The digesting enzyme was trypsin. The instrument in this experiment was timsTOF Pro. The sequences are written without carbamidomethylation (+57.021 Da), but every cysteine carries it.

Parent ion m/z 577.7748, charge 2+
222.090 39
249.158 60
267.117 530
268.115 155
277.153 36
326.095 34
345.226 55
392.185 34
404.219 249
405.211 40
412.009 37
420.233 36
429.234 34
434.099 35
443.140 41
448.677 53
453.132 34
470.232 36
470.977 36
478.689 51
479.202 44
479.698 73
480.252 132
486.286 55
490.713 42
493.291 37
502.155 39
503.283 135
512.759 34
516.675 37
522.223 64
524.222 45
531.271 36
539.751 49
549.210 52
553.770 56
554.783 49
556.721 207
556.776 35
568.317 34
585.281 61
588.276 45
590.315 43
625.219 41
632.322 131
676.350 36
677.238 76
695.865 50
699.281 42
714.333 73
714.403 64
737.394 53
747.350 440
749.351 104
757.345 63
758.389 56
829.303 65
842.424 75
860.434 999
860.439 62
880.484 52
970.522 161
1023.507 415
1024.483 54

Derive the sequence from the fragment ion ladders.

From precursor m/z 577.7748 and charge 2+, the neutral mass comes to 1153.535 Da.

y series from the C-terminal end, starting value H2O + H+ (19.018):
y(n) 404.219: +385.201 = an open gap
y(n) 503.283: +99.064 = V
y(n) 632.322: +129.039 = E
y(n) 747.350: +115.028 = D
y(n) 860.434: +113.084 = L/I
y(n) 1023.507: +163.073 = Y
End of the y ladder to MH+: 131.04 = M

Together the steps give MYLDEV(385.201 Da), with each open stretch written as its mass. I and L are not distinguished.

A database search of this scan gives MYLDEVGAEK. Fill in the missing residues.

385.201: GAEK, 385.196 by calculation
The peptide's calculated mass is 1153.533 Da.

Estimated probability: 0.99
Peak labels:
mz,ion
404.219,y4
503.283,y5
632.322,y6
747.350,y7
860.434,y8
1023.507,y9
842.424,y8-H2O
267.117,a2
249.158,int. YL-CO
277.153,int. YL
392.185,int. YLD